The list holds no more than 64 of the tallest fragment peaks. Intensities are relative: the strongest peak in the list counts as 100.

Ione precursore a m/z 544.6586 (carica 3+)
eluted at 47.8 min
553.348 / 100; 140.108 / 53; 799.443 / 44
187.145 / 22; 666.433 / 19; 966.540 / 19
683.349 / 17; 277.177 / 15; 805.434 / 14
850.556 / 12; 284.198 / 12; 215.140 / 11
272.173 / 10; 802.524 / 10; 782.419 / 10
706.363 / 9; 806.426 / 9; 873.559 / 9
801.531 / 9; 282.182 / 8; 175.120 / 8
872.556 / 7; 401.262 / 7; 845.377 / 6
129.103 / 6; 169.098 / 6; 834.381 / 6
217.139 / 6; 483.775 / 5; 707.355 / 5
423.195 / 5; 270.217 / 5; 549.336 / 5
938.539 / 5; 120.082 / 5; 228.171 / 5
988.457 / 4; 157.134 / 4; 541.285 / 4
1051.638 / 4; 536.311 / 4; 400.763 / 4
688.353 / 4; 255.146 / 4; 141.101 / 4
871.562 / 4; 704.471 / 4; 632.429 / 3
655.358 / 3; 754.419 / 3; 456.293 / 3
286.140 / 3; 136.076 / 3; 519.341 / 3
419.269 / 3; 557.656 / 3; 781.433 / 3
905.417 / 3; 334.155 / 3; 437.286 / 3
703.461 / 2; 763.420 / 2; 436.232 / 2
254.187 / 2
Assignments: y1 +R at 175.120, y2 +P at 272.173, y3 +K[+56.0262] at 456.293, y4 +P at 553.348, y4(2+) at 277.177, y5 +I at 666.433, y6 +K[+56.0262] at 850.556, b7 at 683.349, b8 +V at 782.419, b9 +K[+56.0262] at 966.540, b9(2+) at 483.775, y2-NH3 at 255.146, b5-NH3 at 436.232, a7 at 655.358, a8 at 754.419, a9 at 938.539
Candidate: GRPAATEVK[+56.0262]IPK[+56.0262]PR [0.90]
Elemental formula: C73H126N22O20
Monoisotopic mass: 1630.9519 Da
Precursor error: +1.3 ppm
Share of listed intensity explained: 40%
Species: Homo sapiens
Observed mass: 1630.954 Da

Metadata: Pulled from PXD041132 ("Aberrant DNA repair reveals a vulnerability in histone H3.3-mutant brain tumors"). Sample organism: Homo sapiens. Recorded for this sample: strain: U2OS; material: cells (histone gel bands from total extract). The enzyme used for digestion was trypsin. Instrument: Q Exactive HF; fragmentation: HCD.